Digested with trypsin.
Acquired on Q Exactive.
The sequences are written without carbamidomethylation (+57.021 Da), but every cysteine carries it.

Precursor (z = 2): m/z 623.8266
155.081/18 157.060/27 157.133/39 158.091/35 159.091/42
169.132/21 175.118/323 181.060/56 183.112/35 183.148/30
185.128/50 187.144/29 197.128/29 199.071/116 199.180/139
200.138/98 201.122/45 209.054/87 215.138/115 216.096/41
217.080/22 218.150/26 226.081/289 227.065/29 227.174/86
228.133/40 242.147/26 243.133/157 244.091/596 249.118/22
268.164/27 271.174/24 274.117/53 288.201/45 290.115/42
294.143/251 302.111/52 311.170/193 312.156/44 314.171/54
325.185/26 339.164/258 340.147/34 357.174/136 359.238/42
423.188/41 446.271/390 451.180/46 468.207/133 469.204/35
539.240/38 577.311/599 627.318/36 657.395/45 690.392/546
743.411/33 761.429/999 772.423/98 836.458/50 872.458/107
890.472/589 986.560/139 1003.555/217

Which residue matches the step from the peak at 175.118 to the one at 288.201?
The gap equals 113.083 and corresponds to leucine or isoleucine (L/I), which has a residue mass of 113.084.

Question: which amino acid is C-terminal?
The residue is arginine (R).

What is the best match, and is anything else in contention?
ENLEALMSALR [firm, 99%]

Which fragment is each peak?
157.133	internal-AL-CO
158.091	y1-NH3
175.118	y1
185.128	internal-AL
200.138	internal-NL-CO
215.138	internal-LE-CO
216.096	a2
226.081	b2-H2O
227.065	b2-NH3
228.133	internal-NL
243.133	internal-LE
244.091	b2
271.174	y2-NH3
288.201	y2
290.115	internal-MSA
314.171	internal-LEA
339.164	b3-H2O
340.147	b3-NH3
357.174	b3
359.238	y3
446.271	y4
468.207	b4-H2O
539.240	b5-H2O
577.311	y5
690.392	y6
761.429	y7
872.458	y8-H2O
890.472	y8
1003.555	y9

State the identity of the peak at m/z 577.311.
The ion observed at m/z 577.311 is y5. It represents the last 5 residues (MSALR), charge 1+.

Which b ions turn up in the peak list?
b2 and b3.